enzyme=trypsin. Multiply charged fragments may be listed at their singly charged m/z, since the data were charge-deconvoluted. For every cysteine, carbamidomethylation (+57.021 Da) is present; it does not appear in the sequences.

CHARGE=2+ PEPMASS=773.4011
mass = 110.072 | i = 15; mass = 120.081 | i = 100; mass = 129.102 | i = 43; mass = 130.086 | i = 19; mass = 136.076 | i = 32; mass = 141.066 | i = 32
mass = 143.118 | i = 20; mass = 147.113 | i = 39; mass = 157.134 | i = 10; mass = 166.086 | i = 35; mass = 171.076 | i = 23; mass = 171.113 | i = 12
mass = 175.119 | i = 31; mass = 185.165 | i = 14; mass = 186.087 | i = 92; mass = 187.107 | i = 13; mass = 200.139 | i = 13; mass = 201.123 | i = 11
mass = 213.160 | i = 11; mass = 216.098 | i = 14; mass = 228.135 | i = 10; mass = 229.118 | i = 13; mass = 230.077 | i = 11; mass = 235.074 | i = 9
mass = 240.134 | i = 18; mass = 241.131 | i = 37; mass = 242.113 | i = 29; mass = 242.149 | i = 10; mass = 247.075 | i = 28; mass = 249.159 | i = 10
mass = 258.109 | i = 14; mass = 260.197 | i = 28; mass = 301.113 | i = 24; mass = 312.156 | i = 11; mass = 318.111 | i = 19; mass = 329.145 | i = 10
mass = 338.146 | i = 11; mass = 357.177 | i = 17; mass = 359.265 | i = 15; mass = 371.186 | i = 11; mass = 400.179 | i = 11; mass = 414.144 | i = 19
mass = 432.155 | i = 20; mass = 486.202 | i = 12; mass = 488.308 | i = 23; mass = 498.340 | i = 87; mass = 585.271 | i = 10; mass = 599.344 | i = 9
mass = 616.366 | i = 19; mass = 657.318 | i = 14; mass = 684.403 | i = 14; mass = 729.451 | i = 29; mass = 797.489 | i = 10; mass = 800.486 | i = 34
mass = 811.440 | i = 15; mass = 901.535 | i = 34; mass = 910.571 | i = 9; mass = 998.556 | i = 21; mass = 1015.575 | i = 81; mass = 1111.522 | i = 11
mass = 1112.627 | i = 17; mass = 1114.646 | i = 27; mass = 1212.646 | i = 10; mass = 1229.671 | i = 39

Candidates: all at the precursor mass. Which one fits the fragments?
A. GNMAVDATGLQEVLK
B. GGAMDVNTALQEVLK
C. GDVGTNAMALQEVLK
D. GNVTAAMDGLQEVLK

Candidate B. In terms of matched b and y ions, the counts are 6 for A, 13 for B, 8 for C and 6 for D.

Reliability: 99%
Explained peaks: b3 (186.087), y9 (1015.575), y1-H2O (129.102), y11 (1229.671), y1 (147.113), y8 (901.535), y7 (800.486), y6 (729.451), y2 (260.197), y10 (1114.646), y4 (488.308), y9-NH3 (998.556), b5 (432.155), int. AMD (318.111), b5-H2O (414.144), y1-NH3 (130.086), y5 (616.366), int. QEV (357.177), y3 (359.265), y11-NH3 (1212.646), int. DVN (329.145), y5-NH3 (599.344)